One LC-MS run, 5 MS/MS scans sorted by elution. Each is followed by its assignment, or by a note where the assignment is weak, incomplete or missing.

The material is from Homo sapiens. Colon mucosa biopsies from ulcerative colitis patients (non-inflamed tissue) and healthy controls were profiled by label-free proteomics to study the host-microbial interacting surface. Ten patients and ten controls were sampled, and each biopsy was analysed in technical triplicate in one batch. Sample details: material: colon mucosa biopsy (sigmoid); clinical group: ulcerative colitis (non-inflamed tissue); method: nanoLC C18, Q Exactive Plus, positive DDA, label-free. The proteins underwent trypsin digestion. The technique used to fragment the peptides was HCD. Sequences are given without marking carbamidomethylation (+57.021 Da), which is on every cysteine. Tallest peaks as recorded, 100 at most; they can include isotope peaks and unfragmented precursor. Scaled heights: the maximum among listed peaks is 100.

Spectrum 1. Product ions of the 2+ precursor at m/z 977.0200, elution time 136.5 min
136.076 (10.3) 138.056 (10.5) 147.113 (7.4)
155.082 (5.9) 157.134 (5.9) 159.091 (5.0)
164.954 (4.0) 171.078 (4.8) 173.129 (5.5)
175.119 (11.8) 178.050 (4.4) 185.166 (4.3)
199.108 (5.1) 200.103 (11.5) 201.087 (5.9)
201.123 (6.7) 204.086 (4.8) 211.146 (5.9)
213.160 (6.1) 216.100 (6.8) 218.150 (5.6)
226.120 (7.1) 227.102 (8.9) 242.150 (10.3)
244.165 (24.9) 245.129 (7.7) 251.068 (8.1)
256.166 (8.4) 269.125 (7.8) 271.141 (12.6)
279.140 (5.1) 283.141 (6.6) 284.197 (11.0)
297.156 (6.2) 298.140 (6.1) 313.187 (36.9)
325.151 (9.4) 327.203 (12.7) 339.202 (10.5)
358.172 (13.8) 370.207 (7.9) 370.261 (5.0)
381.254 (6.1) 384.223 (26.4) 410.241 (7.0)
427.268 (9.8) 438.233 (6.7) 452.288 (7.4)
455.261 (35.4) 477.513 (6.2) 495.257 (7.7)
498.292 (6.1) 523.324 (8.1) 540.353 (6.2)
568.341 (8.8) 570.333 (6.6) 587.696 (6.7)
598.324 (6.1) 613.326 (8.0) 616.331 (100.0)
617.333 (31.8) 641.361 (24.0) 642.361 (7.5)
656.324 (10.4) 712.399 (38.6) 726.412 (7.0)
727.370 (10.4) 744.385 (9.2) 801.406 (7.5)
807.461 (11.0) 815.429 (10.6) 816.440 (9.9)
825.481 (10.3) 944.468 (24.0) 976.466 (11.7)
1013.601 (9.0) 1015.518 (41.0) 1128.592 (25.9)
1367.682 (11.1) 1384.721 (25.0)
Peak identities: y1 +K (147.113); y2 +A (218.150); y6 (616.331); y7 +Q (744.385); y8 +A (815.429); y9 +E (944.468); y10 +A (1015.518); y11 +L (1128.592); y13 +QQ (1384.721); b3 +ALQ (313.187); b4 +A (384.223); b5 +A (455.261); b6 +I (568.341); y2-NH3 (201.123); y6-H2O (598.324); y7-NH3 (727.370); y13-NH3 (1367.682); b5-NH3 (438.233); a2 (157.134); a5 (427.268); a6 (540.353); int PE-CO (199.108); int QA (200.103); int AE (201.087); int QP (226.120); int PE (227.102); int LQ (242.150); int AAI (256.166); int QAA (271.141); int AQP (297.156); int PEA (298.140); int IQQ (370.207); y6 M+1 (617.333)
What it could be:
- ALQAAIQQLAEAQPEATAK via the M+1 peak (toss-up, 50%)
- ALQAAIQ[Deamidated]QLAEAQPEATAK (long shot, 25%)
- ALQAAIQQ[Deamidated]LAEAQPEATAK (long shot, 15%)
Protein: Stalled ribosome sensor GCN1 (GCN1, Q92616)
Protein's organism: Homo sapiens

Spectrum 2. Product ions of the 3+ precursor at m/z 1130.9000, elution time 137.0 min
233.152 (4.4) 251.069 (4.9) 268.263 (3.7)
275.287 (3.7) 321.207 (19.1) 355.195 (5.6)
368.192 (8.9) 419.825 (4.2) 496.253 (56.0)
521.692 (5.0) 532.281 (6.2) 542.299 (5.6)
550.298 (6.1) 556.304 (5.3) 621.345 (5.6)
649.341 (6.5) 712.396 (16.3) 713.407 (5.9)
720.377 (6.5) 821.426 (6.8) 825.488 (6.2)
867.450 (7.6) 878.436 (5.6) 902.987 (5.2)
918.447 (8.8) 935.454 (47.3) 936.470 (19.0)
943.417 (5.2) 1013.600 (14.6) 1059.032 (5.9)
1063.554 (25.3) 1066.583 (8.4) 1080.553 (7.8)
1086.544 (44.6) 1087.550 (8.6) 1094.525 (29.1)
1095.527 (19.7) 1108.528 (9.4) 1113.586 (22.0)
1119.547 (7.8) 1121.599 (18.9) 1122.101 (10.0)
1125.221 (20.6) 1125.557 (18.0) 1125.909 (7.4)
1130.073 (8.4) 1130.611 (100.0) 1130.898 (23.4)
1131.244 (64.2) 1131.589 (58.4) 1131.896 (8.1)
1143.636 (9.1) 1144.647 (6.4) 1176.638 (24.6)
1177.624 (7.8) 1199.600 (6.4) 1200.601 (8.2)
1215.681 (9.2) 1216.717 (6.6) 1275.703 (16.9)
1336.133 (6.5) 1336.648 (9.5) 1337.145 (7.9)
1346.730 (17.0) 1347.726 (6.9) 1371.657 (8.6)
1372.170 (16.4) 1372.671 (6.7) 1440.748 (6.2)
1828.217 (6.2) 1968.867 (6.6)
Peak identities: y4 (496.253); y7 +PLD (821.426); y8 +G (878.436); y9 +G (935.454); y10 +K (1063.554); y10++ (532.281); y11 +L (1176.638); y12 +V (1275.703); y13 +A (1346.730); y17++ (902.987); y24++ (1336.133); y25++ +A (1371.657); b6 (649.341); b7 +A (720.377); b8 +F (867.450); b10 +NV (1080.553); y9-NH3 (918.447); a6 (621.345); precursor-NH3+++ (1125.221); precursor+++ (1130.898); precursor-NH3+++ M+1 (1125.557); y13 M+1 (1347.726); y25++ M+1 (1372.170); y25++ M+2 (1372.671)
What it could be:
- ILNNGHAFNVEFDDSQDKAVLKGGPLDGTYR (very likely, 90%)
Formula: C149H228N42O49
Protein: Carbonic anhydrase 2 (CA2, P00918)
Protein's organism: Homo sapiens
Order taken from the database: I1-H6, N9-V10, E11-D14, S15-K18, P25-D27, G28-R31

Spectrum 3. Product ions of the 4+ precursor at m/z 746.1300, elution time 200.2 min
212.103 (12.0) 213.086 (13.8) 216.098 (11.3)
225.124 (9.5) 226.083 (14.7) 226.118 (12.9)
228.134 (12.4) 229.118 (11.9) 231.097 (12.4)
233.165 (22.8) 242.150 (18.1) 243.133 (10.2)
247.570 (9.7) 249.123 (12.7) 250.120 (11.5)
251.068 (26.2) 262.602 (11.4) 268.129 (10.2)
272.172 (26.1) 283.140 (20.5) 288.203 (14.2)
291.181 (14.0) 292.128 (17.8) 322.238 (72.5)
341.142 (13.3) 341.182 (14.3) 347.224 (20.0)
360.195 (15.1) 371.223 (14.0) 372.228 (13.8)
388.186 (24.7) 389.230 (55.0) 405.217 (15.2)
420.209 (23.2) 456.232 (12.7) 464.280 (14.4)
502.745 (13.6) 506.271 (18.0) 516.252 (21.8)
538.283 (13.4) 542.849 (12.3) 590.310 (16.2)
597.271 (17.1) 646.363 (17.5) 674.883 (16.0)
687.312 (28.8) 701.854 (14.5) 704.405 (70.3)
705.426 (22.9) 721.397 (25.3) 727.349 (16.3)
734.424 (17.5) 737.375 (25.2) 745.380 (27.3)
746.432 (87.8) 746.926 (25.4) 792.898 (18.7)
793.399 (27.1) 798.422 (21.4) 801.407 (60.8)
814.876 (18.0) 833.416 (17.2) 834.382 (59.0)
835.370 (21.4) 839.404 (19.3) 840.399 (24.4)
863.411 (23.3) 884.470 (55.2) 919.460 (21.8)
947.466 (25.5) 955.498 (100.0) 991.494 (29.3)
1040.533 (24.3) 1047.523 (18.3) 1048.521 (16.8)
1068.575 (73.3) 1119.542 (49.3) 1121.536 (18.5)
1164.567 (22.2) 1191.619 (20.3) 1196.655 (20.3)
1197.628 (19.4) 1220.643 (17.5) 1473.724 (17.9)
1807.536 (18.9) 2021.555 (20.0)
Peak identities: y2 +PR (272.172); y4 +AY (506.271); y6 +SK (721.397); y7 +Y (884.470); y8 +A (955.498); y9 +L (1068.575); y10 +Q (1196.655); y12 +NY (1473.724); y12++ (737.375); y13++ +Q (801.407); b2 +NT (216.098); b6 (687.312); b7 +F (834.382); b8 +L (947.466); b10 +TA (1119.542); y10-NH3++ (590.310); y13-NH3++ (792.898); b9-NH3++ (516.252); b19-H2O++ (1121.536); a8 (919.460); y13-NH3++ M+1 (793.399)
What it could be:
- NTGREEFLTAFLQNYQLAYSKAYPR via the M+1 peak (very likely, 90%)
Formula: C136H202N36O40
Protein: IgGFc-binding protein (FCGBP, Q9Y6R7)
Protein's organism: Homo sapiens
Order taken from the database: N1-T2, G3-E6, T9-A10, F11-L12, N14-Y15, S20-K21, A22-Y23, P24-R25

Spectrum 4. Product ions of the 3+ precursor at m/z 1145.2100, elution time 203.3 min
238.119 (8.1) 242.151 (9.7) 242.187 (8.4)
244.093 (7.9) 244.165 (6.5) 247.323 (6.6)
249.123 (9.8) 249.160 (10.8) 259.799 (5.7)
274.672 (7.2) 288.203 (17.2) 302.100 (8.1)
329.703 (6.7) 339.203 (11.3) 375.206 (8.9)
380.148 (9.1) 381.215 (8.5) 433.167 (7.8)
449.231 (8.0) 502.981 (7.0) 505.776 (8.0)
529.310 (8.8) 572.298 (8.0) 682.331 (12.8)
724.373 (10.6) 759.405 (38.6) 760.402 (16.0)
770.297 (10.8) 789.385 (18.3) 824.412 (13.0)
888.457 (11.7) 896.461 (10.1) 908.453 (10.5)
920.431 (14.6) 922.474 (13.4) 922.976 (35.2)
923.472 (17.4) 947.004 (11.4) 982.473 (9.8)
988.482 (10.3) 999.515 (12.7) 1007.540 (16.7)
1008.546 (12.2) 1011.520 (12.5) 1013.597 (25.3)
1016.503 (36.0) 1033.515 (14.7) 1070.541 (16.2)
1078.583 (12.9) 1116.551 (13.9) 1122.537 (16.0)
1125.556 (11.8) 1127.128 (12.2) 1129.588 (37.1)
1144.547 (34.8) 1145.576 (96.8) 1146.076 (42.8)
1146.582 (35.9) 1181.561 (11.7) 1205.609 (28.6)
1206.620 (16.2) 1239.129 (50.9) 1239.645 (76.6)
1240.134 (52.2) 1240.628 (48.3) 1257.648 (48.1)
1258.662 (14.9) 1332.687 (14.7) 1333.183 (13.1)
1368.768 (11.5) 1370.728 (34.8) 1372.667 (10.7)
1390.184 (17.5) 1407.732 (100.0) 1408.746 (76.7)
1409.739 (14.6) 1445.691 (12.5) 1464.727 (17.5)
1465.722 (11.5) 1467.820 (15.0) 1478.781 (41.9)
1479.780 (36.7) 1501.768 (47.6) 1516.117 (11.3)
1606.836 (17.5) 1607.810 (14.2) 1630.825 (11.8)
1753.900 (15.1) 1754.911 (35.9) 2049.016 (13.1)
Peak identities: y2 +LR (288.203); y8 (1007.540); y9 +A (1078.583); y12 +PTM (1407.732); y13 +A (1478.781); y14 +Q (1606.836); y15 +F (1753.900); y21++ (1239.129); b2 +FT (249.123); b6 (770.297); y19-NH3++ (1125.556); int DGE (302.100); int PIQ (339.203); int TYD (380.148); int PIQTFH (724.373); y8 M+1 (1008.546); y12 M+1 (1408.746); y12 M+2 (1409.739); y13 M+1 (1479.780); y15 M+1 (1754.911)
What it could be:
- FTYDQDGEPIQTFHFQAPTMATYQVVELR via the M+1 peak (likely, 75%)
- FTYDQDGEPIQ[Deamidated]TFHFQAPTMATYQVVELR (long shot, 5%)
- anything else (long shot, 20%)
Deamidation and a 13C precursor both add about 1 Da.

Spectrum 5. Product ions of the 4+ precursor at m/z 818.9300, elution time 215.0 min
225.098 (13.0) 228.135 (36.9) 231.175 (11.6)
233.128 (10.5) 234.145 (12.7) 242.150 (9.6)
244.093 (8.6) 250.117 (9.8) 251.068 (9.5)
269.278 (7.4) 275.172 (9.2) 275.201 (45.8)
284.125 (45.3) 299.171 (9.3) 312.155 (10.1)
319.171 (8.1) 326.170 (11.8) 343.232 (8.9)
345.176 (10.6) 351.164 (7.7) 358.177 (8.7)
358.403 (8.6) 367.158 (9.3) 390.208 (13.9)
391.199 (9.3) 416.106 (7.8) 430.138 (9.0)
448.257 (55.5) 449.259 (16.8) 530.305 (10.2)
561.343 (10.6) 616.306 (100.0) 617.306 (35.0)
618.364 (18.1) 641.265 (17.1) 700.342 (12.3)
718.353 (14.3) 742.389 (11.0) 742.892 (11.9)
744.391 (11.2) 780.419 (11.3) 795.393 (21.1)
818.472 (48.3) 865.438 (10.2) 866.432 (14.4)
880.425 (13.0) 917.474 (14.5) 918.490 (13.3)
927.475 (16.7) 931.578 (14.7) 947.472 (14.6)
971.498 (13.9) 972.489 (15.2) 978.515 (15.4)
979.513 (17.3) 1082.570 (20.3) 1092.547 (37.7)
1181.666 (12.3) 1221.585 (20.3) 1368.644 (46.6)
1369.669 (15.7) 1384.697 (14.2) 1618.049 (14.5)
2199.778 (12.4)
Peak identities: y3 +GSR (319.171); y4 +A (390.208); y6 +PE (616.306); y7 +K (744.391); y9 +SF (978.515); y10 +N (1092.547); y11 +E (1221.585); y12 +F (1368.644); b2 +NL (228.135); b25+++ (918.490); b9-H2O (927.475); int GLA (242.150); int ALN (299.171); int LNY (391.199); int PYKGGN (617.306); y9 M+1 (979.513)
What it could be:
- NLPYKGGNTLTGLALNYIFENSFKPEAGSR via the M+1 peak (toss-up, 45%)
- NLPYKGGNTLTGLALN[Deamidated]YIFENSFKPEAGSR (toss-up, 40%)
Protein: Collagen alpha-1(XIV) chain (COL14A1, Q05707)
Protein's organism: Homo sapiens